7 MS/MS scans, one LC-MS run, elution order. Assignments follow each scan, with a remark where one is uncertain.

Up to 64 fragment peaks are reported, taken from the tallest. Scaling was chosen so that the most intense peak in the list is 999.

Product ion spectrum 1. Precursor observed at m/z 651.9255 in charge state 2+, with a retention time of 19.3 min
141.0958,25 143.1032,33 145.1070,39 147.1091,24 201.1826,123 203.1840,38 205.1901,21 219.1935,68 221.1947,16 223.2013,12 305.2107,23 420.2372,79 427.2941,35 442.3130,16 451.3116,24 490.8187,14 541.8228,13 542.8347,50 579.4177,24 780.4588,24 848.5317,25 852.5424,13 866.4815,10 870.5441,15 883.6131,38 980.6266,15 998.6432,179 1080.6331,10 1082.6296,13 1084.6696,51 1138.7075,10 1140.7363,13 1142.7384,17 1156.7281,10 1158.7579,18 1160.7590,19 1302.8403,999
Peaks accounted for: no ion series assigned
Peptide: unassigned
Measured neutral mass: 1301.836 Da

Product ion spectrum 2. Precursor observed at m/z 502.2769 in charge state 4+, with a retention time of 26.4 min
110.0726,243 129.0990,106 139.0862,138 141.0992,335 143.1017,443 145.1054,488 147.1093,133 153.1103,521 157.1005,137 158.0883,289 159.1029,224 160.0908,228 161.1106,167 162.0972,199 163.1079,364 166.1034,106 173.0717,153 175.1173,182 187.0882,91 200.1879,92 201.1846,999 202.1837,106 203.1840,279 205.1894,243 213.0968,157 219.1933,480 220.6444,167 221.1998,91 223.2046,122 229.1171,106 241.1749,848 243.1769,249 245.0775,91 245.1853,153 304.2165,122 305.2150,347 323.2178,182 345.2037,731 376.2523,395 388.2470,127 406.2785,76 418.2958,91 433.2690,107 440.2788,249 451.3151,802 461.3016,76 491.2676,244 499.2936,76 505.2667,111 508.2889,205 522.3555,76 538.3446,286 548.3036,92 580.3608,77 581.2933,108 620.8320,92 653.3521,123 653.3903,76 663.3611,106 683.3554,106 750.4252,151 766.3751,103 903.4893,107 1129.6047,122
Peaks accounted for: no ion series assigned
Peptide: no peptide assigned
Measured neutral mass: 2005.078 Da

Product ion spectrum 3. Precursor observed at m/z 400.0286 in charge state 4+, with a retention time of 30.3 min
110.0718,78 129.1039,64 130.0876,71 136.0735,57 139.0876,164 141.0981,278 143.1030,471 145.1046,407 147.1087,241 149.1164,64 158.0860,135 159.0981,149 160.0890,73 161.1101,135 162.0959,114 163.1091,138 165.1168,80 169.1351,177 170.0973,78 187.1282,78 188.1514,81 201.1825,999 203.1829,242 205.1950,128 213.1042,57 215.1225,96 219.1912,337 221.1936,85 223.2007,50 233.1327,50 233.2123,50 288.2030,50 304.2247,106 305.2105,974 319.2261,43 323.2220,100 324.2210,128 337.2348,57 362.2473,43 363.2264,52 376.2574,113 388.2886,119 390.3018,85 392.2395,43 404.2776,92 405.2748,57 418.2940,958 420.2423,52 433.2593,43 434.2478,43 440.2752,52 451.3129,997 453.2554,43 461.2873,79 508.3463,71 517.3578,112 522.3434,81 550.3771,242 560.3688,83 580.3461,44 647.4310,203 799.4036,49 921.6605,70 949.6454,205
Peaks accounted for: no ion series assigned
Peptide: no peptide assigned
Measured neutral mass: 1596.085 Da

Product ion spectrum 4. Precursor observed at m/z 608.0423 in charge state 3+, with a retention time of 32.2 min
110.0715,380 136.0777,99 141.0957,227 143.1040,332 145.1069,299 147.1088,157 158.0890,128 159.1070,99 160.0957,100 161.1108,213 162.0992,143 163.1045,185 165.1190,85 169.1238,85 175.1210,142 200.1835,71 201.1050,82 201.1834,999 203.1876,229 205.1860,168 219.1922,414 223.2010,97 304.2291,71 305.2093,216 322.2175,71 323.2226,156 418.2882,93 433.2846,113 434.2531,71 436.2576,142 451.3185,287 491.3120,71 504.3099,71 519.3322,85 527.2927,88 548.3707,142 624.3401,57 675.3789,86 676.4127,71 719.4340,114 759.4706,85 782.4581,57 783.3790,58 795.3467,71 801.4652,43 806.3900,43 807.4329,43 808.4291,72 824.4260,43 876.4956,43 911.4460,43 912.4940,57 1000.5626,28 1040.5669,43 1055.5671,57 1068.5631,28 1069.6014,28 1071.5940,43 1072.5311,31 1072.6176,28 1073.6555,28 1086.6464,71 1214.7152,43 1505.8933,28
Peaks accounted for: no ion series assigned
Peptide: none found
Measured neutral mass: 1821.105 Da

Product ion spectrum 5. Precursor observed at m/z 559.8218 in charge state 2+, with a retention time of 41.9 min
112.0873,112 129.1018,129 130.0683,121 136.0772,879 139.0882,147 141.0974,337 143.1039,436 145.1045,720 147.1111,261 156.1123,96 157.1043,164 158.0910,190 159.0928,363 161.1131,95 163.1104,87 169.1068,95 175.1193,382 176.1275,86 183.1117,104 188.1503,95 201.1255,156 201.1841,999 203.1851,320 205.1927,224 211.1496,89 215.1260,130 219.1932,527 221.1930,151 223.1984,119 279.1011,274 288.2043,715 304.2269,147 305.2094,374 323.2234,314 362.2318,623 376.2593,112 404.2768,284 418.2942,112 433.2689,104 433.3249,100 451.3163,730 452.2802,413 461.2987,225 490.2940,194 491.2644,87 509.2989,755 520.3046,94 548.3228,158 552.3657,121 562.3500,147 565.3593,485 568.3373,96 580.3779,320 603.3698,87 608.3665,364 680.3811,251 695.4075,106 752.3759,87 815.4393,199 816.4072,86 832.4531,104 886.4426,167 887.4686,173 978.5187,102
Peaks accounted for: no ion series assigned
Peptide: unknown
Measured neutral mass: 1117.629 Da

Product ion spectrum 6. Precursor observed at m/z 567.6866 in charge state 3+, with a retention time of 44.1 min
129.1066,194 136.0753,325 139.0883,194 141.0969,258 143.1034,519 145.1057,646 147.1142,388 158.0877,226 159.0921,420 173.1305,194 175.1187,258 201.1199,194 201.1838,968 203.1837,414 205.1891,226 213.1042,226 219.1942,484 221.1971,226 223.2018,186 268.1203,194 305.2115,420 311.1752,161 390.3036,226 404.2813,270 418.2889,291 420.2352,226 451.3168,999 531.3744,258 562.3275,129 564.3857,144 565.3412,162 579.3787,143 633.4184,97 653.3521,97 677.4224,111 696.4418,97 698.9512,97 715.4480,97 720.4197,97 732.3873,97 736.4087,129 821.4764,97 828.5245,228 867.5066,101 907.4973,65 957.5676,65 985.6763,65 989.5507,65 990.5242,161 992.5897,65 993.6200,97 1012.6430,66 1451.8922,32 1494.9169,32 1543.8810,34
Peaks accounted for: no ion series assigned
Peptide: no peptide assigned
Measured neutral mass: 1700.038 Da

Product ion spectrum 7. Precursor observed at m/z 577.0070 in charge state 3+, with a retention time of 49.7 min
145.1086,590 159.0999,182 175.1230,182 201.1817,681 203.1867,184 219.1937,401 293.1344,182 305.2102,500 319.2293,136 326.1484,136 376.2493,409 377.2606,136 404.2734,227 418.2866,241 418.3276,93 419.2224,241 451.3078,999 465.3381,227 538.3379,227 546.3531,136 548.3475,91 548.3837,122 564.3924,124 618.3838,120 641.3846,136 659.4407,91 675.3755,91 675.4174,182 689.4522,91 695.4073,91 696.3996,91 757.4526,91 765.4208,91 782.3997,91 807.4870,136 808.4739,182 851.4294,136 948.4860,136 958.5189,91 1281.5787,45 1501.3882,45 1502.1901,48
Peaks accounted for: no ion series assigned
Peptide: none found
Measured neutral mass: 1727.999 Da

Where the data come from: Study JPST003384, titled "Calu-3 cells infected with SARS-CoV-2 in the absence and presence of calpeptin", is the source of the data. The sample originates from Homo sapiens. Recorded for this sample: strain: Calu-3; material: cells. Proteolysis: trypsin. The experiment used TripleTOF 5600 as its mass spectrometer.